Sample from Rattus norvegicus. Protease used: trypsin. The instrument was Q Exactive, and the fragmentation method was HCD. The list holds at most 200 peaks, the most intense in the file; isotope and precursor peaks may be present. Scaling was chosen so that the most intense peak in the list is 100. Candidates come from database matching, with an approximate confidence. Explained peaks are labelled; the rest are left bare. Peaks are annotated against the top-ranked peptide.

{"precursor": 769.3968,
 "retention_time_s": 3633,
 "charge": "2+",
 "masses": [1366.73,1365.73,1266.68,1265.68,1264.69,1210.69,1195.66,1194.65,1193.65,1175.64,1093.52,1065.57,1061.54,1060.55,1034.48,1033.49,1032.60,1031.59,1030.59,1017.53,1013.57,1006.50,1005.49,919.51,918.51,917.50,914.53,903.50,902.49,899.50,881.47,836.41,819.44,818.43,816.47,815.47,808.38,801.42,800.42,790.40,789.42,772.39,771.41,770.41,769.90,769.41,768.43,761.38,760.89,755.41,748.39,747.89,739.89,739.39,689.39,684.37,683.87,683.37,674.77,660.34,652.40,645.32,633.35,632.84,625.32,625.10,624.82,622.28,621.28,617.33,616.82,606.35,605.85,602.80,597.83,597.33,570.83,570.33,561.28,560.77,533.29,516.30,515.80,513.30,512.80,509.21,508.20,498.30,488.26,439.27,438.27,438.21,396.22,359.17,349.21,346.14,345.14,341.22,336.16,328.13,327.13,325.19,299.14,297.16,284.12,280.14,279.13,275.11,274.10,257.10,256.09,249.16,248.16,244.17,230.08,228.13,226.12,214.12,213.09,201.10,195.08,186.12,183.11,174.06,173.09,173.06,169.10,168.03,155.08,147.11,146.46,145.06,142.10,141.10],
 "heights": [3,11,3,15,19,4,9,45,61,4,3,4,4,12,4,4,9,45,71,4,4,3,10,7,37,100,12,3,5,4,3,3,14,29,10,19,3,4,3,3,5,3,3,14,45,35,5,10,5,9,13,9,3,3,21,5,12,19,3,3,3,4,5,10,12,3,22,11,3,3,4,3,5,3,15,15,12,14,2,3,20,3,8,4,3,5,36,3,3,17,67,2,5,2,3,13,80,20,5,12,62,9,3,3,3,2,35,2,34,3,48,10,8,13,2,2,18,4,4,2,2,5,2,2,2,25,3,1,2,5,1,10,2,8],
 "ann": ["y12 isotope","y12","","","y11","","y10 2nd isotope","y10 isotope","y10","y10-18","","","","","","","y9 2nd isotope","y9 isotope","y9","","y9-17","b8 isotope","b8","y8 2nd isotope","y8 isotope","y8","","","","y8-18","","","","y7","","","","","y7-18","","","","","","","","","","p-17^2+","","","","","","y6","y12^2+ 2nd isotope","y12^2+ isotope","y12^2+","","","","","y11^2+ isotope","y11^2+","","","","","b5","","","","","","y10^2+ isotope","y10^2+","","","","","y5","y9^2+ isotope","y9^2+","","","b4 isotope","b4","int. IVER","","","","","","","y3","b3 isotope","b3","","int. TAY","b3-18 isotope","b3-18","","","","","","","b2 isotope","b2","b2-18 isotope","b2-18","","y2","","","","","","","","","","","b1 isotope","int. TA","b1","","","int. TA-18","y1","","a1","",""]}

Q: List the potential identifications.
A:
1. (carb)-ETAYIVERPSTTK - 90%

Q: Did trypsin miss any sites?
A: It has none.

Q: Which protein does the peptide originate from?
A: Mitochondrial fission regulator (Q7TP73), residues 604 to 616 (not unique: other genes encoding it, 1).